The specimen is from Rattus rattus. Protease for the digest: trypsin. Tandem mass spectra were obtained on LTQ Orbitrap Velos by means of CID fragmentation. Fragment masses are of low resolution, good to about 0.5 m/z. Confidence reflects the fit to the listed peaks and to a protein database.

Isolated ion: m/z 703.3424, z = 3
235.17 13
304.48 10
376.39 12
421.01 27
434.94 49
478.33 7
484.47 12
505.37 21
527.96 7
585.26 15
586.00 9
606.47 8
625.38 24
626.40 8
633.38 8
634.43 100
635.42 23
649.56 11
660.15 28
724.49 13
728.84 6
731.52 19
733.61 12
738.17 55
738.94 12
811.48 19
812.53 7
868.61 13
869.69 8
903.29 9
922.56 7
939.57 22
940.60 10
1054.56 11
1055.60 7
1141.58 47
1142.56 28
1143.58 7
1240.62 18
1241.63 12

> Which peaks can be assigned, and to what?
478.33 is y4, 625.38 is y5 +F, 724.49 is y6 +V, 811.48 is y7 +S, 939.57 is y8 +Q, 1141.58 is y10 +SD, 1240.62 is y11 +V, 738.17 is y13^2 +PH, 376.39 is b1 +[iTRAQ8plex]-A, 505.37 is b2 +E, 634.43 is b3 +E, 731.52 is b4 +P, 868.61 is b5 +H, 434.94 is b5^2, 484.47 is b6^2 +V, 585.26 is b8^2 +SD, 649.56 is b9^2 +Q, 903.29 is b14^2, 922.56 is y8-17, 728.84 is y13-18^2, 733.61 is b11-18^2, 606.47 is a3, 1054.56 is y9 or b7, 626.40 is y5 13C, 635.42 is b3 13C, 812.53 is y7 13C, 869.69 is b5 13C, 940.60 is y8 13C, 1142.56 is y10 13C, 1241.63 is y11 13C

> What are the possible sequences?
[iTRAQ8plex]-AEEPHVSDQSVFSSER 99%